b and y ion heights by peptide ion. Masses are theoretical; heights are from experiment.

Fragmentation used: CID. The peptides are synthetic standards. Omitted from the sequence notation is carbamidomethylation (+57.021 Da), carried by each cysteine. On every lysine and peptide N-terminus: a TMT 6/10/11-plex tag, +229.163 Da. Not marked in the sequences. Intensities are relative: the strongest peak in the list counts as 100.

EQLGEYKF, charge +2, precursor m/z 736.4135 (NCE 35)
```
	359.213/47 "b1"
	487.271/70 "b2"
	523.344/27 "y2"
	557.311/2 "y7++"
	600.355/48 "b3"
	653.874/86 "b7++"
	657.377/33 "b4"
	686.407/79 "y3"
	786.419/70 "b5"
	815.450/18 "y4"
	872.472/100 "y5"
	949.483/28 "b6"
	985.556/51 "y6"
	1113.614/36 "y7"
```

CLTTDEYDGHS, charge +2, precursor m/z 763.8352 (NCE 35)
```
	243.109/3 "y2"
	300.130/9 "y3"
	354.135/1 "y6++"
	390.201/7 "b1"
	415.157/4 "y4"
	462.173/2 "y8++"
	503.285/15 "b2"
	569.238/8 "y10++"
	578.221/12 "y5"
	604.333/13 "b3"
	705.380/28 "b4"
	707.263/33 "y6"
	711.314/100 "b10++"
	820.407/50 "b5"
	822.290/5 "y7"
	923.338/5 "y8"
	949.450/36 "b6"
	1024.385/6 "y9"
	1112.513/21 "b7"
	1137.469/7 "y10"
	1227.540/60 "b8"
	1284.562/59 "b9"
```

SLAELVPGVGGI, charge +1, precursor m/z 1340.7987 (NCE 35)
```
	402.235/1 "y5"
	430.286/8 "b2"
	499.287/7 "y6"
	501.323/12 "b3"
	598.356/2 "y7"
	630.366/71 "b4"
	743.450/100 "b5"
	842.518/40 "b6"
	939.571/4 "b7"
	996.593/11 "b8"
	1095.661/52 "b9"
	1152.683/11 "b10"
	1209.704/6 "b11"
```

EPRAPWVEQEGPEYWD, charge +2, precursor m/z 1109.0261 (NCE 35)
```
	359.213/17 "b1"
	483.187/2 "y3"
	597.827/5 "b8++"
	612.230/8 "y4"
	661.856/7 "b9++"
	683.404/8 "b4"
	709.283/6 "y5"
	726.378/27 "b10++"
	754.888/15 "b11++"
	766.304/8 "y6"
	780.457/1 "b5"
	867.936/99 "b13++"
	881.397/4 "y14++"
	895.347/2 "y7"
	929.923/8 "y15++"
	949.468/100 "b14++"
	966.536/8 "b6"
	1023.405/7 "y8"
	1042.507/40 "b15++"
	1065.604/28 "b7"
	1152.448/2 "y9"
	1194.647/31 "b8"
	1322.705/13 "b9"
	1451.748/37 "b10"
	1508.770/14 "b11"
	1534.649/4 "y12"
	1605.686/2 "y13"
	1734.865/5 "b13"
	1858.839/31 "y15"
	1897.928/3 "b14"
```

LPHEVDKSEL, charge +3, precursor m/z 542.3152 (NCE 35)
```
	289.187/49 "b3++"
	343.254/17 "b1"
	353.708/100 "b4++"
	403.242/34 "b5++"
	440.307/15 "b2"
	460.269/34 "y6++"
	524.790/7 "y7++"
	577.366/37 "b3"
	639.385/15 "b7++"
	641.846/7 "y9++"
	705.434/17 "y4"
	706.409/12 "b4"
	747.422/5 "b9++"
	820.461/44 "y5"
	919.530/27 "y6"
	920.504/12 "b6"
	1048.572/7 "y7"
```

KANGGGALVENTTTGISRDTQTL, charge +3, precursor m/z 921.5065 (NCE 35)
```
	386.758/6 "b3++"
	415.268/4 "b4++"
	443.779/11 "b5++"
	472.290/21 "b6++"
	507.808/70 "b7++"
	546.288/2 "y10++"
	564.351/100 "b8++"
	577.283/2 "y5"
	587.428/10 "b1"
	613.885/76 "b9++"
	647.336/2 "y12++"
	658.465/1 "b2"
	678.406/87 "b10++"
	733.384/13 "y6"
	735.427/65 "b11++"
	768.879/5 "y14++"
	772.508/10 "b3"
	785.951/34 "b12++"
	818.413/11 "y15++"
	820.416/56 "y7"
	829.530/21 "b4"
	836.475/37 "b13++"
	886.551/34 "b5"
	910.473/16 "y17++"
	933.500/11 "y8"
	943.573/2 "b6"
	972.052/46 "b16++"
	990.521/43 "y9"
	1014.610/13 "b7"
	1015.568/20 "b17++"
	1053.027/1 "y21++"
	1091.569/30 "y10"
	1093.618/22 "b18++"
	1127.694/15 "b8"
	1151.132/23 "b19++"
	1192.617/37 "y11"
	1201.656/37 "b20++"
	1226.762/15 "b9"
	1265.685/50 "b21++"
	1293.664/17 "y12"
	1355.805/9 "b10"
	1407.707/23 "y13"
	1469.848/2 "b11"
	1536.750/21 "y14"
	1570.895/1 "b12"
	1635.818/5 "y15"
```

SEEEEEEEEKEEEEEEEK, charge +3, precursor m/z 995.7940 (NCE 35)
```
	317.202/5 "b1"
	376.276/28 "y1"
	446.245/20 "b2"
	505.318/31 "y2"
	575.287/28 "b3"
	634.361/39 "y3"
	704.330/30 "b4"
	763.404/38 "y4"
	818.920/60 "y9++"
	833.373/32 "b5"
	853.904/42 "b10++"
	883.441/37 "y10++"
	892.446/39 "y5"
	918.425/80 "b11++"
	947.962/54 "y11++"
	962.415/34 "b6"
	982.947/19 "b12++"
	1012.483/38 "y12++"
	1021.489/35 "y6"
	1047.468/90 "b13++"
	1077.005/44 "y13++"
	1091.458/41 "b7"
	1111.989/86 "b14++"
	1141.526/22 "y14++"
	1150.531/35 "y7"
	1176.511/45 "b15++"
	1206.047/47 "y15++"
	1220.500/35 "b8"
	1241.032/81 "b16++"
	1270.569/47 "y16++"
	1279.574/30 "y8"
	1305.553/100 "b17++"
	1335.090/21 "y17++"
	1349.543/47 "b9"
	1636.832/5 "y9"
	1706.801/3 "b10"
	1765.874/1 "y10"
	1835.844/2 "b11"
```